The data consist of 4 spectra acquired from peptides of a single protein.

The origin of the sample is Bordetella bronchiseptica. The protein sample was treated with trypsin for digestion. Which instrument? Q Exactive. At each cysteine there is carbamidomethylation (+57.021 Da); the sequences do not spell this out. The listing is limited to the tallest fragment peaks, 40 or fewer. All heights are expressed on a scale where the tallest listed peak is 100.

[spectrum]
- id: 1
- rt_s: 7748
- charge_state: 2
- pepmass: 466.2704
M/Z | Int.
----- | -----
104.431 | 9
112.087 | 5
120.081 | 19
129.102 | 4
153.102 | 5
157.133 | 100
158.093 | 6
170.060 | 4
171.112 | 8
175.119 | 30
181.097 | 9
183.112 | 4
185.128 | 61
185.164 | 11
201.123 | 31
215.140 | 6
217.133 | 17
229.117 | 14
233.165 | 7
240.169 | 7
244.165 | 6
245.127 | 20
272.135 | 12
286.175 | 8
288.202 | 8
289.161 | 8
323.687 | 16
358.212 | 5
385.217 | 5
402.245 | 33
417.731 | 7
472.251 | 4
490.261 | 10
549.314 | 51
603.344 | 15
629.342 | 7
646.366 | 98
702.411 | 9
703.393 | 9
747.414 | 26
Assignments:
ion	m/z
y1 +R	175.119
y2 +N	289.161
y3 +L	402.245
y4 +F	549.314
y5 +P	646.366
y5 2+	323.687
y6 +T	747.414
b2 +AL	185.128
b3 +T	286.175
y1-NH3	158.093
y2-NH3	272.135
y3-NH3	385.217
y5-NH3	629.342
a2	157.133
internal LT	215.140
internal PF-CO	217.133
internal PF	245.127
internal PFL	358.212
internal PFLN	472.251
R-NH3 immonium	112.087
F immonium	120.081
Peptide matches:
- ALTPFLNR (prob. 0.99)

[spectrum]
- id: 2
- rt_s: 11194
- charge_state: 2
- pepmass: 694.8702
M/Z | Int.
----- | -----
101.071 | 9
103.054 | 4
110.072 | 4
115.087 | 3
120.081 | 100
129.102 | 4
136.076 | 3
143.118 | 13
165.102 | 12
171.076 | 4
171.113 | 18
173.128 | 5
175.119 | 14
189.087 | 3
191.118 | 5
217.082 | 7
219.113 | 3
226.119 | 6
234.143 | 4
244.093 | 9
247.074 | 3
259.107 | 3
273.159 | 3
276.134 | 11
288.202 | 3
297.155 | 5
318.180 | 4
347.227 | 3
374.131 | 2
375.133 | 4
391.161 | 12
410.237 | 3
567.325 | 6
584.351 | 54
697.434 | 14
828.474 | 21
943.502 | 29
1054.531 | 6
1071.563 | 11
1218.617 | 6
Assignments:
ion	m/z
y1 +R	175.119
y2 +I	288.202
y5 +PQA	584.351
y6 +L	697.434
y7 +M	828.474
y8 +D	943.502
y9 +Q	1071.563
y10 +F	1218.617
b2 +VA	171.113
b3 +F	318.180
y5-NH3	567.325
y9-NH3	1054.531
a2	143.118
internal AF-CO	191.118
internal AF	219.113
internal PQ	226.119
internal QD	244.093
internal DM	247.074
internal FQ	276.134
internal PQA	297.155
internal QDM	375.133
internal FQD	391.161
internal LPQA	410.237
Q immonium	101.071
F immonium	120.081
Peptide matches:
- VAFQDMLPQAIR (prob. 0.99)

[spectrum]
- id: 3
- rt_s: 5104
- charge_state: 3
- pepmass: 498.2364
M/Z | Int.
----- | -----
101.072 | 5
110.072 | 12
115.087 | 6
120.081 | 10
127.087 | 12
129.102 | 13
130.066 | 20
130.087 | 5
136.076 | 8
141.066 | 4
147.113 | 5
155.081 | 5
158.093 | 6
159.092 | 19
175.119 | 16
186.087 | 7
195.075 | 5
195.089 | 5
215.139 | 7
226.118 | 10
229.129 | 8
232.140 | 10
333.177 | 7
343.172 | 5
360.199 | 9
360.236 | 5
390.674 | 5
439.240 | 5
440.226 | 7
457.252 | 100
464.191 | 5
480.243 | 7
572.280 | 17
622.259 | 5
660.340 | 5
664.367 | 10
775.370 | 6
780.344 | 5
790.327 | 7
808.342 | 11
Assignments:
ion	m/z
y1 +R	175.119
y2 +G	232.140
y3 +Q	360.199
y4 +P	457.252
y4 2+	229.129
y5 +D	572.280
b2 +GP	155.081
b5 +DGH	464.191
b7 +GT	622.259
b8 +W	808.342
y1-NH3	158.093
y3-NH3	343.172
y4-H2O	439.240
y4-NH3	440.226
b8-H2O	790.327
a2	127.087
a8	780.344
internal GH	195.089
internal PQ	226.118
Q immonium	101.072
H immonium	110.072
W immonium	159.092
Peptide matches:
- GPDGHGTWIDPQGR (prob. 0.99)
Probable co-eluting peptide: GGAM[Oxidation]ALFGEK (2+, m/z 498.75): y1 147.113, b3 186.087, y3 333.177, y4 480.243, y6 664.367

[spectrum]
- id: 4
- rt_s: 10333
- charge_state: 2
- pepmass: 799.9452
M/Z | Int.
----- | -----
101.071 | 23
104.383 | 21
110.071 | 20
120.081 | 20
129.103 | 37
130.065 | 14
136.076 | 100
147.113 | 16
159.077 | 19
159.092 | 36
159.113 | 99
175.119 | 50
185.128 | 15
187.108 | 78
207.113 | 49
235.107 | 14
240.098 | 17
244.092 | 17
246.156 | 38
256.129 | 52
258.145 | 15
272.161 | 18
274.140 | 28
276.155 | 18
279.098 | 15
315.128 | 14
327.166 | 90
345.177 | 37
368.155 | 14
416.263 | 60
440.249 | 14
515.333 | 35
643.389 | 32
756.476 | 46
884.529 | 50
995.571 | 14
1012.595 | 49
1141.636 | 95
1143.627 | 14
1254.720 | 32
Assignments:
ion	m/z
y1 +R	175.119
y2 +A	246.156
y4 +GI	416.263
y5 +V	515.333
y6 +Q	643.389
y7 +L	756.476
y8 +Q	884.529
y9 +Q	1012.595
y10 +E	1141.636
y11 +I	1254.720
b2 +SV	187.108
b3 +S	274.140
b4 +A	345.177
y9-NH3	995.571
b3-H2O	256.129
b4-H2O	327.166
b5-H2O	440.249
a2	159.113
internal SA	159.077
internal AI	185.128
internal VSA	258.145
internal SAI	272.161
Q immonium	101.071
Peptide matches:
- SVSAIEQQLQVGIAR (prob. 0.99)

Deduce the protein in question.
asparagine synthase (glutamine-hydrolyzing) (asnB_3, A0ABR4RGB7).

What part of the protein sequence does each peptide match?
SVSAIEQQLQVGIAR (14-28), GPDGHGTWIDPQGR (33-46), ALTPFLNR (164-171), VAFQDMLPQAIR (543-554).

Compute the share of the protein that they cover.
Of 636 residues, they cover 49 (8%).